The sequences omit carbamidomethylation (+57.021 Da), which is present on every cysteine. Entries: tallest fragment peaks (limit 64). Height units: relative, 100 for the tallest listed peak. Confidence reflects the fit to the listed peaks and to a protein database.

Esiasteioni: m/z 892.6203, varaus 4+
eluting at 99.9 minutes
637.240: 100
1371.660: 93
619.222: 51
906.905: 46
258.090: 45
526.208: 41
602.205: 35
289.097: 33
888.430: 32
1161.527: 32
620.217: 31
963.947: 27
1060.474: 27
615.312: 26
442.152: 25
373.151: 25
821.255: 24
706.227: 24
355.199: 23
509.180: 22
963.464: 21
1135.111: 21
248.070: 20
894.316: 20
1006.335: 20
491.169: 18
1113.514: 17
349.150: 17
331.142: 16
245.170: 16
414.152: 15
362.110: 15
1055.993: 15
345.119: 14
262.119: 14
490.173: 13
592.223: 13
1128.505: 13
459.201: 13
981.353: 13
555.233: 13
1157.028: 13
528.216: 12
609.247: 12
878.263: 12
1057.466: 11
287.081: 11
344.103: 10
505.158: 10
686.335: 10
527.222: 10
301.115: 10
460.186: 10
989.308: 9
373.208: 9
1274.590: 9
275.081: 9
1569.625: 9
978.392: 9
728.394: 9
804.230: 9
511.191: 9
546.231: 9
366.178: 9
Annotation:
248.070,internal-SC
258.090,internal-PC
262.119,b3
275.081,internal-CN
289.097,internal-CQ
301.115,internal-N[Deamidated]GQ
331.142,b4-H2O
349.150,b4
355.199,y3-H2O
373.208,y3
442.152,internal-GSCH
491.169,b5-H2O
509.180,b5
609.247,a6
615.312,y5
619.222,b6-H2O
620.217,b6-NH3
637.240,b6
686.335,y12^2
706.227,internal-PCSCNS
728.394,y6
888.430,y7
894.316,b8
906.905,y16^2
963.464,y17^2
981.353,b9
1055.993,y19^2
1060.474,y9
1113.514,y20^2
1157.028,y21^2
1161.527,y10
1274.590,y11
1371.660,y12
Best match: FGGSCQPCSCNSN[Deamidated]GQLGSCHPLTGDCINQEPK (fairly high)
Chemical formula: C141H219N45O54S5
Monoisotopic mass: 3566.4378 Da
Error: +4.0 ppm
Protein: Laminin subunit alpha-3 (LAMA3, Q16787)
Organism: Homo sapiens
Neutral mass: 3566.452 Da
Order not fixed by the main ion series: F1-G3, P7-C8, C10-N11, G14-Q15, G17-H20, G24-D25, N28-Q29, E30-K32

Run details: Sample from Homo sapiens. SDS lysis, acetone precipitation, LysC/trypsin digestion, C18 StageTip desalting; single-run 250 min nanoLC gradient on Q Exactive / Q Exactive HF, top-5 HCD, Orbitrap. Sample details: material: cell line; strain: CAOV3. Digestion was done with trypsin. The peptide ions were fragmented by HCD.